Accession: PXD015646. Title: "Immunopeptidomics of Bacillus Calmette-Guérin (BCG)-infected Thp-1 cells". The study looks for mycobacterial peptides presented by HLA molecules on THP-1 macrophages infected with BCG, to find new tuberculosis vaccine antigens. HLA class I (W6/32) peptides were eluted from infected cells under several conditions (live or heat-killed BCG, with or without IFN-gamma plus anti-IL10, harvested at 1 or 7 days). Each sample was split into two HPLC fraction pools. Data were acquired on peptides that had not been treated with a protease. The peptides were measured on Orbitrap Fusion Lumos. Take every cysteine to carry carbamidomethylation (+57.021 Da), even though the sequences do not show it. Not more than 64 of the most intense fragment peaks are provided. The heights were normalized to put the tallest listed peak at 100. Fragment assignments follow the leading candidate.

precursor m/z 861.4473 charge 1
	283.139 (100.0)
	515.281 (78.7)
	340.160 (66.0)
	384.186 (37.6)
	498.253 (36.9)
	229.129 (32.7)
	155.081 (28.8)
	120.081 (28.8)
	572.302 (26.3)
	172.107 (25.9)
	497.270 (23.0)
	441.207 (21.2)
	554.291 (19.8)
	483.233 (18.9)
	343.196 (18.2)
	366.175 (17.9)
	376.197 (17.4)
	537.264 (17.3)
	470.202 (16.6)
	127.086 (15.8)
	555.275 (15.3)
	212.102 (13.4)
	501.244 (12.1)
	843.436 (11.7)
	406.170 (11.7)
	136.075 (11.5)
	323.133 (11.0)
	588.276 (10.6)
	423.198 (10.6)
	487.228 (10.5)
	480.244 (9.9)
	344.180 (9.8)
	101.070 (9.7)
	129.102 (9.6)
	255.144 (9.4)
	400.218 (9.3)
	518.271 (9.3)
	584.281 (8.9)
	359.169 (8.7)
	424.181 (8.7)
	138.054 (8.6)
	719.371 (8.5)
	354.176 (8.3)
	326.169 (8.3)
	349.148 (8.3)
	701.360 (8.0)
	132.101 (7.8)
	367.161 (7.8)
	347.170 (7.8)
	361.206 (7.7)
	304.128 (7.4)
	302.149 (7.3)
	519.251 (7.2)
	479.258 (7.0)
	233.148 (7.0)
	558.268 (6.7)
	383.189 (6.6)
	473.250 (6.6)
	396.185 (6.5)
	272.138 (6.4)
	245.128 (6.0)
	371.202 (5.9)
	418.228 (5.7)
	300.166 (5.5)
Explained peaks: 283.139 is int PGQ | 515.281 is y5 | 340.160 is int GPGQ | 384.186 is int PGQT | 498.253 is y5-NH3 | 120.081 is immonium F | 572.302 is y6 | 497.270 is y5-H2O | 554.291 is y6-H2O | 483.233 is b6-H2O | 343.196 is y3-H2O | 555.275 is y6-NH3 | 212.102 is int GPG | 501.244 is b6 | 843.436 is p-H2O | 101.070 is immonium Q | 400.218 is y4-H2O | 359.169 is int FGPG | 719.371 is y7 | 701.360 is y7-H2O | 132.101 is y1 | 347.170 is b4 | 361.206 is y3 | 302.149 is int FGP | 233.148 is y2 | 473.250 is a6 | 418.228 is y4
Likeliest peptide: AAFGPGQTL 0.99
Modified residues: none
Chemical formula: C39H60N10O12
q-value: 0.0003
Measured neutral mass: 860.440 Da
Residues the ladder does not order: none